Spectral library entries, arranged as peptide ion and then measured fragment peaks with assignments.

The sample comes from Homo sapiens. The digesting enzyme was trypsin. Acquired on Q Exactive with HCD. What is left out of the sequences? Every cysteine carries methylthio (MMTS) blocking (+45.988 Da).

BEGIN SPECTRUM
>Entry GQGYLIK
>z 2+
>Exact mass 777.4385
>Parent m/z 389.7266
m/z       rel_int   ion
69.071    4
70.066    13
72.081    6
74.061    7
75.056    97
84.045    19        immonium Q-NH3
84.081    37        immonium K-NH3
86.097    100       immonium L/I
91.058    22
98.985    16
101.071   4         immonium Q
101.108   4         immonium K
110.072   9
120.081   17
124.039   5
129.055   5
129.066   32
129.102   42        y1-H2O
130.086   42        y1-NH3
136.076   26        immonium Y
141.066   18
147.066   12
147.113   75        y1
149.045   3
152.034   29
158.093   6         a2
167.056   12
169.061   52        b2-NH3
174.992   4
175.119   4
176.989   6
186.087   31        b2
193.097   14
199.181   12
221.092   43
223.063   29
225.042   16
226.082   4         b3-NH3
242.187   6         y2-H2O
249.159   4
260.197   41        y2
277.154   5
285.010   11
287.007   4
289.154   11
299.062   25
301.058   4
303.021   11
304.020   3
334.176   50        internal GYL
352.210   4
355.070   91
357.067   11
371.134   2
372.120   9
372.701   7
373.080   24
373.281   15        y3
417.215   5
445.207   6
474.235   4
536.348   2         y4
593.364   18        y5
704.398   6         y6-NH3
END SPECTRUM
Confidence: very strong, 99%

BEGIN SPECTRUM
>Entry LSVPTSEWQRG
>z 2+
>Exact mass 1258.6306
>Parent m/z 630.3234
m/z       rel_int   ion
87.056    3
101.071   7         immonium Q
102.056   8         immonium E
110.072   30
112.088   3         immonium R-NH3
115.087   4
116.071   6
120.081   21
122.009   4
129.102   28
130.086   11
136.076   13
147.113   12
155.081   5
155.118   5
159.077   4
159.092   8         immonium W
159.113   4
167.118   5
169.133   8         internal VP-CO
171.076   5
171.113   32        internal PT-CO
173.128   23        a2
175.119   14
181.097   7         internal PT-H2O
183.113   22        b2-H2O
185.166   9
197.129   6         internal VP
199.108   19        internal PT
200.139   3
201.123   34        b2
213.087   8
223.155   6
226.118   4
226.154   8
232.141   6         y2
235.120   2
237.159   2
239.089   4
244.165   21
251.150   4
268.129   4
280.165   2
282.181   16        b3-H2O
288.203   6
300.120   5
360.200   8         y3
415.183   9         internal PTSE
462.720   5
480.730   21        y8^2
489.259   4
529.249   2         y4-NH3
546.278   26        y4
548.272   4
600.286   6         internal EWQR
675.325   10        y5
762.352   57        y6
788.410   2
845.383   4         y7-H2O
863.400   46        y7
873.382   5
942.442   7         y8-H2O
943.425   6         y8-NH3
960.454   100       y8
END SPECTRUM
Confidence: very strong, 99%